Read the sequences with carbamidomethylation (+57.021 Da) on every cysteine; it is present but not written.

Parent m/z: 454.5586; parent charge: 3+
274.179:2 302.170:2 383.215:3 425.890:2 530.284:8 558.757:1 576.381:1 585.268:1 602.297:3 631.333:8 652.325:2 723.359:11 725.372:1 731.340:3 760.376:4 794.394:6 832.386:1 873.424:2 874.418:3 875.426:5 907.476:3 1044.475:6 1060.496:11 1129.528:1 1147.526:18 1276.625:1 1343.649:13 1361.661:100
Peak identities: y3 (383.215) | y4 (530.284) | y5 (631.333) | y6 (760.376) | y7 (874.418) | y8 (1060.496) | y9 (1147.526) | b2 (302.170) | b4 (602.297) | b5 (731.340) | b6 (832.386) | b8++ (558.757) | y9-H2O (1129.528) | b4-NH3 (585.268) | a2 (274.179) | parent (1361.661)
Peptide: K[hydroxyisobutyryl]SWNETFHAR [0.90]
Elemental formula: C61H88N18O18 | Calculated mass: 1360.6524 Da | Precursor error: +1.2 ppm | Matched intensity: 77% | Bonds covered: 8 of 9 | From protein: ATP synthase peripheral stalk subunit d, mitochondrial (Atp5pd, Q9DCX2) | Taxon: Mus musculus | Peptide ends: one end was not made by the enzyme

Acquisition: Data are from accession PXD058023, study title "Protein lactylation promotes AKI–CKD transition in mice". The sample was obtained from Mus musculus. The sample: material: kidney. Proteolytic enzyme: trypsin. Source instrument: timsTOF Pro. Where isotope peaks gave a fragment's charge, it was converted to its singly charged m/z.